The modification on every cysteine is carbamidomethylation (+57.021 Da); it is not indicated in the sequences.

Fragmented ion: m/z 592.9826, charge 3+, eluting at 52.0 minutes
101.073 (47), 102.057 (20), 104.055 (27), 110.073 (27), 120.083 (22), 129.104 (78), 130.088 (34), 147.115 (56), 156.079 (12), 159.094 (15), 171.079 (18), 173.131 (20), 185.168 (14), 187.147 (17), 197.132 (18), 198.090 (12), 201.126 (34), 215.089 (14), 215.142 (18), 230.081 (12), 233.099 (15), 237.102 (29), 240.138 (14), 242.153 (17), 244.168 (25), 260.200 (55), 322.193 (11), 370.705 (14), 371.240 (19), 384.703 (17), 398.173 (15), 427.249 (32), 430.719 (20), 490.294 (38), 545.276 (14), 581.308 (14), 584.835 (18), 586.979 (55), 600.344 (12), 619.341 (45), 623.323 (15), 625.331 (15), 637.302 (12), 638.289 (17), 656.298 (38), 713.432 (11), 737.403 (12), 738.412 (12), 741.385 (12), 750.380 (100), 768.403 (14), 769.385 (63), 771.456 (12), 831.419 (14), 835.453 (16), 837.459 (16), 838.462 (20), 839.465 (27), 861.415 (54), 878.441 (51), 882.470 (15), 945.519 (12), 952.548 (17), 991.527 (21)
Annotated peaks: 101.073 is a(1); 102.057 is imm(E); 104.055 is imm(M); 129.104 is y(1)-H2O; 130.088 is y(1)-NH3; 147.115 is y(1); 198.090 is b(2)-H2O; 242.153 is internal LQ; 260.200 is y(2); 384.703 is b(7)-H2O(2+); 398.173 is b(4)-H2O; 430.719 is y(7)-H2O(2+); 490.294 is y(4); 586.979 is precursor-H2O(3+); 619.341 is y(5); 656.298 is b(6)-NH3; 750.380 is y(6); 768.403 is b(7)-H2O; 769.385 is b(7)-NH3; 861.415 is y(7)-NH3; 878.441 is y(7); 882.470 is b(8)-NH3; 991.527 is y(8)
Candidate sequences: {"QSAEKELLQMETELK": "very high"}
Calculated monoisotopic mass: 1775.8975 Da
Precursor error: +16.0 ppm
Cleavages seen: 7 of 14
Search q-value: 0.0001
Protein: Toxic anion resistance protein (yaaN, A0A1D2LUV1)

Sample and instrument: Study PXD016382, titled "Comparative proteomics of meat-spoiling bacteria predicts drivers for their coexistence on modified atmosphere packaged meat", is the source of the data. Experimental condition: material: bacterial cells; medium: meat simulation medium; time: exponential growth phase. The proteins underwent trypsin digestion. Mass spectrometer: Q Exactive HF-X. Fragmentation method: HCD.